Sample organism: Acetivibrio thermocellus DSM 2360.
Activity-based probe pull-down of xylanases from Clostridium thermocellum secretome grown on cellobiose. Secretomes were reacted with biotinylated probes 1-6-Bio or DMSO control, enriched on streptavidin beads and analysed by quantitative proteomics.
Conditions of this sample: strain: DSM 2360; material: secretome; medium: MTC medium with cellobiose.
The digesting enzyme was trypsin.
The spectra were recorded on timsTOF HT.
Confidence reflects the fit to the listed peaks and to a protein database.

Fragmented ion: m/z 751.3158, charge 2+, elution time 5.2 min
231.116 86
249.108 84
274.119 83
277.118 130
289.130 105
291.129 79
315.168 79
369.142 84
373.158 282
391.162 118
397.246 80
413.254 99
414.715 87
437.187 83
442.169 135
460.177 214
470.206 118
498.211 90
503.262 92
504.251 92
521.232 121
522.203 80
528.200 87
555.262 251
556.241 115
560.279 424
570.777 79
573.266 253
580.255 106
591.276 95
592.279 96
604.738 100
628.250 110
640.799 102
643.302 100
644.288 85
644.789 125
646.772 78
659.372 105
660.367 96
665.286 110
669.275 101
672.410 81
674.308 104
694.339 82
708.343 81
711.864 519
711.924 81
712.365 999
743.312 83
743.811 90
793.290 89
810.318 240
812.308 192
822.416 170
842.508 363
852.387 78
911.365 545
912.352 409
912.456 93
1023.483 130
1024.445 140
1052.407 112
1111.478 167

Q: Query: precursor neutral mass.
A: 1500.617 Da, calculated as (m/z − 1.00728) × 2.

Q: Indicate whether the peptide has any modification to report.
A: Yes, carbamidomethylation on C7.

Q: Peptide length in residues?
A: The peptide has 12 residues.

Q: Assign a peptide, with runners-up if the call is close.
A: EFNSITC[Carbamidomethyl]ENEMK (99%)

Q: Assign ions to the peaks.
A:
| m/z | ion |
|---|---|
| 277.118 | b2 |
| 315.168 | int. NSI |
| 373.158 | b3-H2O |
| 391.162 | b3 |
| 460.177 | b4-H2O |
| 521.232 | y4 |
| 556.241 | y9^2+ |
| 573.266 | b5-H2O |
| 591.276 | b5 |
| 674.308 | b6-H2O |
| 793.290 | y6-NH3 |
| 810.318 | y6 |
| 911.365 | y7 |
| 1024.445 | y8 |
| 1111.478 | y9 |